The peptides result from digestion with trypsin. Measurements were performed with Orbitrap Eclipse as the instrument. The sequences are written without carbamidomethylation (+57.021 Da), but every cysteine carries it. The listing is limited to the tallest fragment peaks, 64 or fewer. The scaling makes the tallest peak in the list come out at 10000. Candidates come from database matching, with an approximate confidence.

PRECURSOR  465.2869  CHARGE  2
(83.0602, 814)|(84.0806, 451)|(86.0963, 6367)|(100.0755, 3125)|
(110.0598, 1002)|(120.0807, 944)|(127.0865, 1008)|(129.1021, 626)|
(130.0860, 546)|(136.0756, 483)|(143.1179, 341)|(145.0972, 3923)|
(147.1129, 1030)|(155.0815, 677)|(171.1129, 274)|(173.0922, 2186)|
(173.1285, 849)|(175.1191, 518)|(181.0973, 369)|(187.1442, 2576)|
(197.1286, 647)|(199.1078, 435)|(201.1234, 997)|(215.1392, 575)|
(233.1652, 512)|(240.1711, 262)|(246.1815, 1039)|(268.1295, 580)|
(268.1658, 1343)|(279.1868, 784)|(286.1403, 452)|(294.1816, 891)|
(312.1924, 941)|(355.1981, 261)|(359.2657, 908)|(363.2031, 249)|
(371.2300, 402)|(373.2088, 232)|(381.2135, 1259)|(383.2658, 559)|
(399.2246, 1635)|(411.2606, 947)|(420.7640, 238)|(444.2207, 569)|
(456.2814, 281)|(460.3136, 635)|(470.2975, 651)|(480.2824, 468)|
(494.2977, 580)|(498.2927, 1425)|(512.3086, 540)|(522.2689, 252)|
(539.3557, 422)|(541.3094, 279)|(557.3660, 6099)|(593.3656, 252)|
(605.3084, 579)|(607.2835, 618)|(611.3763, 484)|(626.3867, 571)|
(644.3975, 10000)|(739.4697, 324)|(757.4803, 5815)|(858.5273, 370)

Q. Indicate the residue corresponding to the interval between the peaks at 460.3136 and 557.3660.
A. The gap equals 97.0524 and corresponds to proline (P), which has a residue mass of 97.0528.

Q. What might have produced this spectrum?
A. ATISPTLVK, high, 99%

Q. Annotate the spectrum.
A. 644.3975 [y(6)], 86.0963 [immonium L/I], 557.3660 [y(5)], 757.4803 [y(7)], 145.0972 [a(2)], 187.1442 [int(TI-CO)], 173.0922 [b(2)], 399.2246 [int(TISP)], 268.1658 [b(3)-H2O], 246.1815 [y(2)], 147.1129 [y(1)], 201.1234 [int(IS)], 411.2606 [int(PTLV)], 312.1924 [int(PTL)], 359.2657 [y(3)], 294.1816 [int(PTL-H2O)], 173.1285 [int(IS-CO)], 279.1868 [y(5)++], 155.0815 [b(2)-H2O], 197.1286 [int(TI-H2O)], 460.3136 [y(4)], 129.1021 [y(1)-H2O], 268.1295 [int(SPT-H2O)], 215.1392 [int(TI)], 626.3867 [y(6)-H2O], 130.0860 [y(1)-NH3], 286.1403 [int(SPT)], 84.0806 [immonium K-NH3], 199.1078 [int(PT)], 539.3557 [y(5)-H2O], 858.5273 [y(8)], 181.0973 [int(PT-H2O)], 739.4697 [y(7)-H2O], 456.2814 [precursor-H2O++], 171.1129 [int(PT-CO)], 355.1981 [b(4)-H2O], 420.7640 [y(8)-H2O++], 373.2088 [b(4)]

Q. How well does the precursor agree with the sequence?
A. With a calculated m/z of 465.2869, the error comes to -0.1 ppm.

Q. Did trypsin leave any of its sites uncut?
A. No missed sites.

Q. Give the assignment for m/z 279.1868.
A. That peak, m/z 279.1868, is y(5)++: the last 5 residues (PTLVK), charge 2+.

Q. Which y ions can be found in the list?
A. y1, y2, y3, y4, y5, y6, y7 and y8.